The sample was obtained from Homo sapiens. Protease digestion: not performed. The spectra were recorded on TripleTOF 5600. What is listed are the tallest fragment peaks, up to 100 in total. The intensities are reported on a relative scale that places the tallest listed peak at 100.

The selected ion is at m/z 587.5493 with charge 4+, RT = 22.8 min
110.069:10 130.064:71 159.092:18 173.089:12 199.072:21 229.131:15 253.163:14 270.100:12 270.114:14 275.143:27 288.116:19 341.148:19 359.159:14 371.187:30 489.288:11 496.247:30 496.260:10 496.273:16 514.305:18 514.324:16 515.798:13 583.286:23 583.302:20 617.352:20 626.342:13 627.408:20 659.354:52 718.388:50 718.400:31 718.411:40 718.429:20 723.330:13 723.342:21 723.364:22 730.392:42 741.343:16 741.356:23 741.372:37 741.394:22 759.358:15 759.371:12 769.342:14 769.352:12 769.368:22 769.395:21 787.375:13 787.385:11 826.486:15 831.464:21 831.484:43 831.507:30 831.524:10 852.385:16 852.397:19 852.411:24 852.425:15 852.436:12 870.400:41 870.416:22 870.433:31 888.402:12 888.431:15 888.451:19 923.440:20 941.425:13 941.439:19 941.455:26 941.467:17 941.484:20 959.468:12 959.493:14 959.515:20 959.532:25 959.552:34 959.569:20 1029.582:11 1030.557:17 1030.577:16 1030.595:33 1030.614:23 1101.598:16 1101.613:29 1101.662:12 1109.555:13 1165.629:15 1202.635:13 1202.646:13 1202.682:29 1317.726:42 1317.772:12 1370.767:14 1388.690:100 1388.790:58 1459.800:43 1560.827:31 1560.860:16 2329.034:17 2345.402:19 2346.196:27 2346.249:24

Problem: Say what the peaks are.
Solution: 1388.690 = b13, 659.354 = y11²⁺, 1459.800 = y13, 831.484 = y6, 730.392 = y13²⁺, 1317.726 = y11, 959.552 = y7, 718.400 = y5, 1560.827 = y14, 496.247 = b4-H2O, 1101.613 = y9, 1202.682 = y10, 941.455 = b8-H2O, 583.286 = precursor-NH3⁴⁺, 870.416 = b7-H2O, 769.368 = b6-H2O, 617.352 = y4, 288.116 = ADT internal, 159.092 = immonium W, 1030.577 = y8, 888.431 = b7, 359.159 = TAAD internal, 1370.767 = y12-H2O, 270.114 = ADT-H2O internal, 1109.555 = y19²⁺, 787.375 = b6, 515.798 = y8²⁺, 959.468 = b8, 489.288 = y3

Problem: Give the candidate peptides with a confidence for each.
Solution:
- EDLRSWTAADTAAQITQRKW, 99%